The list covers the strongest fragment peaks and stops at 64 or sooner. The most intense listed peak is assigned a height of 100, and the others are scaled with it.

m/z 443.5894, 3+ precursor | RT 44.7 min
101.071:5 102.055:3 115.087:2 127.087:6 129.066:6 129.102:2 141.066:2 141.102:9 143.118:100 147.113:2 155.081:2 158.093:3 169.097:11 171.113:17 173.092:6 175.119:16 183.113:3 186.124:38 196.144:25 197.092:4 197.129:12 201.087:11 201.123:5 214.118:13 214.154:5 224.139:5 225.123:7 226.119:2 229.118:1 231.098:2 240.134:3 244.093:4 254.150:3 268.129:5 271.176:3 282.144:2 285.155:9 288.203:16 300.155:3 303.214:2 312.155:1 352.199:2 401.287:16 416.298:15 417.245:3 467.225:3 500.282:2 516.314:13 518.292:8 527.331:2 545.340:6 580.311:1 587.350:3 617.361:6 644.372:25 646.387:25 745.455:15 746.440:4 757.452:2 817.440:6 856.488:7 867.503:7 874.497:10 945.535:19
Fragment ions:
- imm E, 102.055
- y1-H2O, 129.102
- a2, 143.118
- y1, 147.113
- b2, 171.113
- int AE-CO, 173.092
- int VT-H2O, 183.113
- int NV-CO, 186.124
- int AE, 201.087
- int VT, 201.123
- int NV, 214.118
- int EV, 229.118
- int TE, 231.098
- b3-NH3, 268.129
- int VAE-H2O, 282.144
- b3, 285.155
- int VAE, 300.155
- y2, 303.214
- y3, 416.298
- int TELR, 500.282
- y4-H2O, 527.331
- y4, 545.340
- y5, 646.387
- y6, 745.455
- y7-H2O, 856.488
- y7, 874.497
- y8, 945.535
Match: GLNVAEVTELRK [firm]
Modifications: none; Formula: C57H101N17O19; Theoretical neutral mass: 1327.7460 Da; Error: +0.3 ppm; Matched intensity: 57%; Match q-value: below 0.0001; Source protein: Large ribosomal subunit protein uL10 (rplJ, A0A0B6ANX8); Taxon: Priestia megaterium; Stretches of unproven order: G1-L2
Another precursor seems to contribute: QLGADILR (2+), giving y1 175.119, y2 288.203, y3 401.287, y4 516.314, y5 587.350, y6 644.372, y7 757.452

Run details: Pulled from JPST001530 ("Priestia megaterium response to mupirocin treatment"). The sample under study is from Priestia megaterium NBRC 15308 = ATCC 14581. Proteomic analysis of Priestia megaterium cells on a Q Exactive mass spectrometer. The sample: strain: NBRC 15308 (ATCC 14581). The digesting enzyme was trypsin. Spectra were acquired on Q Exactive.